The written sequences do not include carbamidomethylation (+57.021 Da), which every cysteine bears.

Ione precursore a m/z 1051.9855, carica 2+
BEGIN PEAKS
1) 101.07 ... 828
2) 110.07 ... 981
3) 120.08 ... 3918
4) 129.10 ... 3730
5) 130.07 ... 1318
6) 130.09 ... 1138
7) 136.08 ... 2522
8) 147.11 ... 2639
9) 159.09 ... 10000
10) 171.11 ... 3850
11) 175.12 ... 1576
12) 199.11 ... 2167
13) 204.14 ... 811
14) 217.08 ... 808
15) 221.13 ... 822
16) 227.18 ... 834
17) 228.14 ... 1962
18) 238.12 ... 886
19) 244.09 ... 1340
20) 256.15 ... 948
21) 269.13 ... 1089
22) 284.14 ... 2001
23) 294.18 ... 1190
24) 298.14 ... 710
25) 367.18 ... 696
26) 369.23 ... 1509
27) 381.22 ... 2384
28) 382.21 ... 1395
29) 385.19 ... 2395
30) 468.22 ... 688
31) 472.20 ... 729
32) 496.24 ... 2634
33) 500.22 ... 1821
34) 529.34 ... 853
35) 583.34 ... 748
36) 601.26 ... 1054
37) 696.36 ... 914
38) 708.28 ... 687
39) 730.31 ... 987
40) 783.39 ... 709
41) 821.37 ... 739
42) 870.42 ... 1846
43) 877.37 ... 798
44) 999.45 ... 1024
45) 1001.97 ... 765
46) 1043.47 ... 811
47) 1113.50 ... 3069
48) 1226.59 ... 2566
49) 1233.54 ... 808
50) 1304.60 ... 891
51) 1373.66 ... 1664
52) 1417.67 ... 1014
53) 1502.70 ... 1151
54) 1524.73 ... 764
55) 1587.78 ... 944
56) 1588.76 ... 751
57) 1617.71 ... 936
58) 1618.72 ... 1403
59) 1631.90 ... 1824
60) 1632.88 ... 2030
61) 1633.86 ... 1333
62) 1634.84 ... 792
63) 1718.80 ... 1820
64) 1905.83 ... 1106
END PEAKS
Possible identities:
1. TPWTDEFLNESSSIDSFK (99%)
Modified residues: none | Chemical formula: C94H135N21O34 | Precursor error: +4.0 ppm | Share of listed intensity explained: 68% | Bond coverage: 15 of 17 | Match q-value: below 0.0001 | Observed mass: 2101.956 Da | Residues the ladder does not order: T1-P2, S13-I14
Identified fragments:
147.11 y1
294.18 y2
381.22 y3
496.24 y4
696.36 y6
783.39 y7
870.42 y8
999.45 y9
1113.50 y10
1226.59 y11
1373.66 y12
1502.70 y13
1617.71 y14
1718.80 y15
199.11 b2
385.19 b3
601.26 b5
730.31 b6
877.37 b7
1233.54 b10
129.10 y1-H2O
130.09 y1-NH3
367.18 b3-H2O
468.22 b4-H2O
171.11 a2
1043.47 parent-NH3++
217.08 int. TD
228.14 int. LN
244.09 int. NE
256.15 int. PW-CO
284.14 int. PW
500.22 int. PWTD
120.08 F immonium
159.09 W immonium
1618.72 y14 isotope

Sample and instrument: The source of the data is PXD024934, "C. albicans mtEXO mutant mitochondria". Organism of origin: Candida albicans. Conditions of this sample: material: isolated mitochondria; extract: FASP trypsin digest. The protein sample was treated with trypsin for digestion. How were the spectra acquired? On LTQ Orbitrap Elite, using HCD.